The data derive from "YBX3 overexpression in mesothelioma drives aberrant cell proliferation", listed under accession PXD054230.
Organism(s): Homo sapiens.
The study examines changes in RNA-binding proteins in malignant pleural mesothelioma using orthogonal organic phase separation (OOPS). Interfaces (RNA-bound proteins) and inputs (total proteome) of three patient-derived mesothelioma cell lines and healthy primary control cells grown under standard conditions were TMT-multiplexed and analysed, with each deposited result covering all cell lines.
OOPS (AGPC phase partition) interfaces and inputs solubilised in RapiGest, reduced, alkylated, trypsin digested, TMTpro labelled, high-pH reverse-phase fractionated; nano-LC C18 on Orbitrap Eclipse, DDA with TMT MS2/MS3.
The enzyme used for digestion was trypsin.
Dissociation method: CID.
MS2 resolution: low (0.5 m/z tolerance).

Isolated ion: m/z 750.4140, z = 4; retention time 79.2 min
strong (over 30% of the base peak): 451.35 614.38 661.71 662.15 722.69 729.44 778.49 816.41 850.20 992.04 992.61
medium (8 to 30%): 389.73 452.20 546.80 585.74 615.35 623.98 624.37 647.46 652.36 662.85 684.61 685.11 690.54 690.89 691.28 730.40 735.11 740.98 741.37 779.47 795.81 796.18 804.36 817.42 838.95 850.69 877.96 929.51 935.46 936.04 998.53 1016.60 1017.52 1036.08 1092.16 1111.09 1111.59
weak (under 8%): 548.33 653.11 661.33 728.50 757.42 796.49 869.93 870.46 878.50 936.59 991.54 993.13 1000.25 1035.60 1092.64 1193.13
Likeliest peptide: [TMTpro]-ATAVMPDGQFK[TMTpro]DISLSDYK[TMTpro] - 99%
PTMs: a TMTpro tag on the N-terminus, a TMTpro tag on K11 and a TMTpro tag on K19 | Molecular formula: C116[13C]21H219N25[15N]6O40S | Precursor error: -1.1 ppm | Matched intensity: 51% | From protein: Peroxiredoxin-1 (PRDX1, Q06830) | Location: 17-35 | Organism: Homo sapiens | Neutral mass: 2997.627 Da
Peak annotations: 662.15 = b10 2+ | 614.38 = y2 | 451.35 = y1 | 778.49 = b5 | 816.41 = y4 | 992.04 = b13 2+ | 729.44 = y3 | 647.46 = b4 | 1016.60 = y6 | 741.37 = y14 3+ | 779.47 = b5 isotope | 935.46 = b12 2+ | 615.35 = y2 isotope | 817.42 = y4 isotope | 452.20 = y1 isotope | 1111.09 = y14 2+ | 1017.52 = y6 isotope | 998.53 = y6-H2O | 877.96 = b11 2+ | 838.95 = y9 2+ | 929.51 = y5 | 1092.16 = b15 2+ | 730.40 = y3 isotope | 548.33 = b3 | 1035.60 = b14 2+ | 1193.13 = b17 2+